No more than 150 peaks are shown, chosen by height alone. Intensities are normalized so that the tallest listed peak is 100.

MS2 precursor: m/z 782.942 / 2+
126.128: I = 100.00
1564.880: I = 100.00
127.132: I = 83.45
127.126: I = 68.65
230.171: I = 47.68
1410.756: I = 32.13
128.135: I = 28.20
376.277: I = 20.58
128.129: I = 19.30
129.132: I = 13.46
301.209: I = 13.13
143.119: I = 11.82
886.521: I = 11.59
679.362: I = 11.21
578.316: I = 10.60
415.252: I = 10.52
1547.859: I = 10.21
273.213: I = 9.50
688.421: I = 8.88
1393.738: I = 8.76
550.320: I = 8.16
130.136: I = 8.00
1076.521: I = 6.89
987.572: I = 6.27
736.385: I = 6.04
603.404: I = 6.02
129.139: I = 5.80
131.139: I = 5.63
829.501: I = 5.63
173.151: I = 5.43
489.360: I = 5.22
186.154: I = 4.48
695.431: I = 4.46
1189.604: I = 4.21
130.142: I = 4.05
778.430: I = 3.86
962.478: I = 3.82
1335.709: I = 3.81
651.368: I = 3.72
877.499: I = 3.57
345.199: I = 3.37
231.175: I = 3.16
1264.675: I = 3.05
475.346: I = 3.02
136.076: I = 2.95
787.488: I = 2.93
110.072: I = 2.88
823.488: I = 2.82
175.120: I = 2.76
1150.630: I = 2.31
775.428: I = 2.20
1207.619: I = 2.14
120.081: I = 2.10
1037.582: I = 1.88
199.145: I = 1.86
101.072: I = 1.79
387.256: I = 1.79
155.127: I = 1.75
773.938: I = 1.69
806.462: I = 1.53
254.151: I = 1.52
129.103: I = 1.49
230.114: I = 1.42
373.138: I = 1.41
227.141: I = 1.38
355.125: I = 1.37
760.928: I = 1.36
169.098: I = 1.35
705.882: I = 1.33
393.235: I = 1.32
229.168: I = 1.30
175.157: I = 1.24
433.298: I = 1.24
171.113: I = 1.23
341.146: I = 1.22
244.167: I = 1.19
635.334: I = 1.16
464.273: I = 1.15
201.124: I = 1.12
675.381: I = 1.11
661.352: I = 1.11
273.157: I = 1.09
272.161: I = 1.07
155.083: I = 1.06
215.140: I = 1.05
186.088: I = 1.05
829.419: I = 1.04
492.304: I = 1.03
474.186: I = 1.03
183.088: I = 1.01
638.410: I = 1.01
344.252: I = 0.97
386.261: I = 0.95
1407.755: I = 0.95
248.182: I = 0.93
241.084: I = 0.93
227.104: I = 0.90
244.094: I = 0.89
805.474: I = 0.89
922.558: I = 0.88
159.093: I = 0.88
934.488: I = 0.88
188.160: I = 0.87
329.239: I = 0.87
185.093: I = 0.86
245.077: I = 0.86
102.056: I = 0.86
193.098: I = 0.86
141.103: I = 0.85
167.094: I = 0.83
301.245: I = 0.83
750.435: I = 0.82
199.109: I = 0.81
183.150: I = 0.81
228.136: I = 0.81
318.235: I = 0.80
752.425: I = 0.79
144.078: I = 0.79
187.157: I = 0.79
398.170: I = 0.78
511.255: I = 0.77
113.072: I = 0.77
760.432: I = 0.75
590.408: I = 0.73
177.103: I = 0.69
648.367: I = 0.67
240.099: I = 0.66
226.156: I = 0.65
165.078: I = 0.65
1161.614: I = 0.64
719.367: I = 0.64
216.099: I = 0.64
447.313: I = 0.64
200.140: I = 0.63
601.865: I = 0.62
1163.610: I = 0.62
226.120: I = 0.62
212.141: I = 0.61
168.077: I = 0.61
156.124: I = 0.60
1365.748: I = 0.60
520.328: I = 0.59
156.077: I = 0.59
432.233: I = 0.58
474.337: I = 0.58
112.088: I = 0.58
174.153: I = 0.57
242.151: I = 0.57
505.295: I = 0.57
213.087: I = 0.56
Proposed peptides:
  [TMT6plex]-ANYTGPENLK[TMT6plex] (0.99)
Modifications: a TMT 6/10/11-plex tag on the N-terminus and a TMT 6/10/11-plex tag on K10
Elemental formula: C64[13C]8H115N15[15N]2O21
Bonds covered: 8 of 9
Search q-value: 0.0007
Residues whose order the peaks leave open: P6-E7
Marked peaks: reporter ion at 126.128, p at 1564.880, reporter ion at 127.132, reporter ion at 127.126, cleaved tag at 230.171, reporter ion at 128.135, y1 at 376.277, reporter ion at 128.129, reporter ion at 129.132, b1 at 301.209, y6 at 886.521, b4 at 679.362, b3 at 578.316, b2 at 415.252, a1 at 273.213, a3 at 550.320, reporter ion at 130.136, b8 at 1076.521, y7 at 987.572, b5 at 736.385, y3 at 603.404, reporter ion at 129.139, reporter ion at 131.139, y5 at 829.501, y2 at 489.360, b9 at 1189.604, reporter ion at 130.142, b7 at 962.478, a4 at 651.368, cleaved tag M+1 at 231.175, y9 at 1264.675, immonium Y at 136.076, y8 at 1150.630, a2 at 387.256, p-18^2 at 773.938, int PEN at 341.146, b4-18 at 661.352, a7 at 934.488, immonium E at 102.056, int GPEN at 398.170, a9 at 1161.614

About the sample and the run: Sample organism: Cupriavidus necator H16. Conditions of this sample: strain: H16; material: cells. Digest: trypsin. The mass spectrometer used for acquisition was Q Exactive. The software merged each recognised isotope cluster into one peak at charge 1.